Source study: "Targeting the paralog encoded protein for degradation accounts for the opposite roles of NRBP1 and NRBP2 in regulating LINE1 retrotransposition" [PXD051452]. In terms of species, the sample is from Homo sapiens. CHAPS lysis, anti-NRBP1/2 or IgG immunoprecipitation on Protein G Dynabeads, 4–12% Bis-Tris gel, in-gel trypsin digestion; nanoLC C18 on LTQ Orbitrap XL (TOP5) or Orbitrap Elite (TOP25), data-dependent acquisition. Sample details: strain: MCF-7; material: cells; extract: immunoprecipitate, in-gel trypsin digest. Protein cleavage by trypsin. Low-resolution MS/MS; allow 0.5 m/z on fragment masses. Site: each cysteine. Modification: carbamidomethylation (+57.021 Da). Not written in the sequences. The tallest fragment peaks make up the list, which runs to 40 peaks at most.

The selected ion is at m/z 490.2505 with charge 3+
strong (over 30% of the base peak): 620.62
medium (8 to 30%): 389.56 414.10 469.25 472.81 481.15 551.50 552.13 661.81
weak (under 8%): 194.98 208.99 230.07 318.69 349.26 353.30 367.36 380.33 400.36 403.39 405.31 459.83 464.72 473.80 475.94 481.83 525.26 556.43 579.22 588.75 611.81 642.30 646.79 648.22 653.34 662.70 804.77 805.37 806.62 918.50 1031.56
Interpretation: TQHAILYM[+15.9949]NPHK, probability 99%
Modified residues: oxidation on M8
Molecular formula: C65H101N19O18S
Theoretical neutral mass: 1467.7293 Da
Bonds covered: 7 of 11
Observed mass: 1467.730 Da
Order not shown by the fragments: T1-Q2, M8-H11
Fragment assignments:
- 642.30: y(5)
- 805.37: y(6)
- 403.39: y(6)++
- 918.50: y(7)
- 459.83: y(7)++
- 1031.56: y(8)
- 552.13: y(9)++
- 620.62: y(10)++
- 230.07: b(2)
- 661.81: b(11)++
- 349.26: b(3)-H2O
- 405.31: b(7)-H2O++
- 414.10: b(7)++ or y(10)+++